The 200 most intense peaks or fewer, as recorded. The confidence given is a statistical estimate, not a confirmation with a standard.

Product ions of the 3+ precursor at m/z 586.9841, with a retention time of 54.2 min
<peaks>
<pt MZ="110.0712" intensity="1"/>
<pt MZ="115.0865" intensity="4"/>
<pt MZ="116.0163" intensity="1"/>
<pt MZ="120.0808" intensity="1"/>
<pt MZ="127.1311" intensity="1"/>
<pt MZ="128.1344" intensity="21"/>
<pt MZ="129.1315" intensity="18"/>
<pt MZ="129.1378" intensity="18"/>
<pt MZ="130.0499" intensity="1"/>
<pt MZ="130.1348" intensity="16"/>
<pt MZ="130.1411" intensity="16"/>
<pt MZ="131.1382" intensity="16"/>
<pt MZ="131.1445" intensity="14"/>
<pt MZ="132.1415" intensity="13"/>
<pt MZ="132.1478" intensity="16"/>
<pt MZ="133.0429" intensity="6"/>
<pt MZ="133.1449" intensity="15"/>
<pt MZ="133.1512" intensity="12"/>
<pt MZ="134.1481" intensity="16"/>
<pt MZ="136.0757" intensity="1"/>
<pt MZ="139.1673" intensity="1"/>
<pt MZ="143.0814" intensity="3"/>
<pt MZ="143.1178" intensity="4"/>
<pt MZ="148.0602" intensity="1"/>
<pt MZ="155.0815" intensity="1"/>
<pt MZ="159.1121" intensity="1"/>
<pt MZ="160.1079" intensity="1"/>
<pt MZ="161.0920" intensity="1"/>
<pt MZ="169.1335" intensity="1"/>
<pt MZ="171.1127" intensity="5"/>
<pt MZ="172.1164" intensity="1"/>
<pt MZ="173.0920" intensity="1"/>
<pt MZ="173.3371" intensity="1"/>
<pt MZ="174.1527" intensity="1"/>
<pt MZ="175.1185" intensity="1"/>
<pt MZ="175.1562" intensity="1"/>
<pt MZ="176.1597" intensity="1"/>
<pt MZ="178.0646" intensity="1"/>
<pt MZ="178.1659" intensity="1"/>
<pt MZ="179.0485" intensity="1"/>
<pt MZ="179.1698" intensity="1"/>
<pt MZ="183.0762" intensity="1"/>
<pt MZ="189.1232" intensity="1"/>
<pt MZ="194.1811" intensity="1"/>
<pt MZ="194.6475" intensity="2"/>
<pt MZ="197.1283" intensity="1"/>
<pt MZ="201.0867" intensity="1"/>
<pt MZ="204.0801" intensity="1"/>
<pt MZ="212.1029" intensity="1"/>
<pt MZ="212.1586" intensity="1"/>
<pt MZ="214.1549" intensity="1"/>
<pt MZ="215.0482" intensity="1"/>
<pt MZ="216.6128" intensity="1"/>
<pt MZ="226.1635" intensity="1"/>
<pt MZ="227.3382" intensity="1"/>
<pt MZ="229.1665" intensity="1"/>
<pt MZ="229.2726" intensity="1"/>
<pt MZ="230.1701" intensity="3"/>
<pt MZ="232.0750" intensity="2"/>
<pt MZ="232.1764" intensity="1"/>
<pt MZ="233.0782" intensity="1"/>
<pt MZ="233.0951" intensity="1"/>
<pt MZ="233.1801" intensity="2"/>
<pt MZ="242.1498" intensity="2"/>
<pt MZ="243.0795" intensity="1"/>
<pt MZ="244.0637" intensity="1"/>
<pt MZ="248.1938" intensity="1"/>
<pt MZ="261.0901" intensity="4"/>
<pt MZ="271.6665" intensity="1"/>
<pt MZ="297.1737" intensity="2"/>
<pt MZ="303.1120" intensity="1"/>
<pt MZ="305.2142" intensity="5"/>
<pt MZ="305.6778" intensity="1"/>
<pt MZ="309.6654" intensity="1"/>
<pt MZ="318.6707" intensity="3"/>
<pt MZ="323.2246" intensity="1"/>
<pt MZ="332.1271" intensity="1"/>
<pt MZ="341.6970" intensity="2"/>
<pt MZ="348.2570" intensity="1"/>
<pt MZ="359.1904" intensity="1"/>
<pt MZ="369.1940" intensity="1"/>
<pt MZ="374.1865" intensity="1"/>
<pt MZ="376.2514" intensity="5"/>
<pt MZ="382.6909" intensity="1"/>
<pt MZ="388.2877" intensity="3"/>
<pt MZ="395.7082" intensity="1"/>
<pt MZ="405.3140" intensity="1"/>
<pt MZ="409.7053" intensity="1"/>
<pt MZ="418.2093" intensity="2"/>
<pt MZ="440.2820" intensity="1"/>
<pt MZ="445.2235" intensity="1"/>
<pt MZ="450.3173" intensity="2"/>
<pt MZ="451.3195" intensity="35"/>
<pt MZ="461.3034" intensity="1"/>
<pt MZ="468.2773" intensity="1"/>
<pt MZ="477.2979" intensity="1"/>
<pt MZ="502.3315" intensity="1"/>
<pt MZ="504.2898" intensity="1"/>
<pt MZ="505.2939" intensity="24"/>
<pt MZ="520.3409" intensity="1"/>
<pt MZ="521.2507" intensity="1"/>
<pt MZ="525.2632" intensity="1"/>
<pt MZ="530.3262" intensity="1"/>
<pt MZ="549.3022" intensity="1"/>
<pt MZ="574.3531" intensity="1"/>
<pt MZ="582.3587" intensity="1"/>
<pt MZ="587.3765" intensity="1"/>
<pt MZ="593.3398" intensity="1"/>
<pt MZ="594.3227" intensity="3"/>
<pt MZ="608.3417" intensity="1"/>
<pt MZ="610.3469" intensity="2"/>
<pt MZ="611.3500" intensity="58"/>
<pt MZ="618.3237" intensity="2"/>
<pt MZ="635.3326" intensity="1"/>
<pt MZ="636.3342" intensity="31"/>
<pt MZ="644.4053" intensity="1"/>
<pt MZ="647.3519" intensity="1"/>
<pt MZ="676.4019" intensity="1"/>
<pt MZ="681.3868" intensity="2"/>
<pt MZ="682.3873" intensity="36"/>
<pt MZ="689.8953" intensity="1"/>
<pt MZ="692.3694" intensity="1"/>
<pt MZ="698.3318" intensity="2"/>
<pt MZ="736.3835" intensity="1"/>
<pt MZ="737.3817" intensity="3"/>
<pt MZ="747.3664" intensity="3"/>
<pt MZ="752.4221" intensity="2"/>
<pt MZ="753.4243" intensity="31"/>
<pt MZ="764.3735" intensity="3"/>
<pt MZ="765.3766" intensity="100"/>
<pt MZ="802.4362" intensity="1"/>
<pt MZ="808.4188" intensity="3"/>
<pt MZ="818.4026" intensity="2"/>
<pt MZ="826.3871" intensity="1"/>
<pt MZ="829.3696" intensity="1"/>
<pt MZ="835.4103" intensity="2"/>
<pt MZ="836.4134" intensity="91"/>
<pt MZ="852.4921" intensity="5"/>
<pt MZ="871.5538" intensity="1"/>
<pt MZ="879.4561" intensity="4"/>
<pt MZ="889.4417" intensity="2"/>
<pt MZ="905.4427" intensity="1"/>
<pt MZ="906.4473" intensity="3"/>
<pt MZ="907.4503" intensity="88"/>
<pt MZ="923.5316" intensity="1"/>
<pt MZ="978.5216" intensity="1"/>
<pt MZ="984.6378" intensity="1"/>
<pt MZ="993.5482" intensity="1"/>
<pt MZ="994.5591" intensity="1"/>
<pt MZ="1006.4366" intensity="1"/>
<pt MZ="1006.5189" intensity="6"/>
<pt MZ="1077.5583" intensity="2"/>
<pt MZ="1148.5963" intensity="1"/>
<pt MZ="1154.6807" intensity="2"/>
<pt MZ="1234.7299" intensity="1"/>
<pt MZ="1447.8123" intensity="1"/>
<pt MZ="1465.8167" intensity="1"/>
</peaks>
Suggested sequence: (tmtpro)-AEMEAAVAAC(cam)K(tmtpro)
Reliability: confident
Alternatives: none in contention
Mods: a TMTpro tag on the N-terminus, carbamidomethylation on C10 and a TMTpro tag on K11 | Chemical formula: C62[13C]14H129N15[15N]4O23S2 | Calculated mass: 1757.9301 Da | Precursor error: +0.2 ppm | Matched intensity: 91% | Bond coverage: 10 of 10 | Taxon: Rattus norvegicus | Measured neutral mass: 1757.930 Da
Peak assignments: 765.3766: b4, 836.4134: b5, 907.4503: b6, 611.3500: y2, 682.3873: y3, 451.3195: y1, 636.3342: b3, 753.4243: y4, 505.2939: b2, 128.1344: reporter ion, 129.1315: reporter ion, 129.1378: reporter ion, 132.1478: reporter ion, 130.1348: reporter ion, 134.1481: reporter ion, 131.1382: reporter ion, 130.1411: reporter ion, 133.1449: reporter ion, 131.1445: reporter ion, 132.1415: reporter ion, 133.1512: reporter ion, 1006.5189: b7, 133.0429: imm. C(cam), 305.2142: tag ion, 171.1127: int(AV), 852.4921: y5, 376.2514: b1, 879.4561: a6, 143.1178: int(AV-CO), 261.0901: int(EM), 115.0865: int(AA-CO), 737.3817: a4, 594.3227: y2-NH3, 143.0814: int(AA), 808.4188: a5, 747.3664: b4-H2O, 889.4417: b6-H2O, 618.3237: b3-H2O, 242.1498: int(AAV), 1077.5583: b8, 341.6970: y3++, 818.4026: b5-H2O, 232.0750: int(AC(cam)), 608.3417: a3, 201.0867: int(EA), 204.0801: int(AC(cam)-CO), 348.2570: a1, 978.5216: a7, 477.2979: a2, 923.5316: y6, 303.1120: int(AAC(cam)), 332.1271: int(MEA), 127.1311: reporter ion, 173.0920: int(EA-CO), 226.1635: y1++, 593.3398: y2-H2O, 243.0795: int(EM-H2O), 183.0762: int(EA-H2O), 1148.5963: b9, 233.0951: int(EM-CO), 994.5591: y7, 172.1164: int(AV) iso1, 233.0782: int(AC(cam)) iso1

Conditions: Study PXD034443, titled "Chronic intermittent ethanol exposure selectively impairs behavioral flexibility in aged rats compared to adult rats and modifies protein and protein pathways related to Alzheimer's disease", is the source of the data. Sample species: Rattus norvegicus. Conditions of this sample: material: hippocampus; time: aged (70 weeks old at start); tmt mix: ethanol gavage and water gavage rats; fraction: 22. Enzyme: trypsin. Instrument used: Q Exactive HF.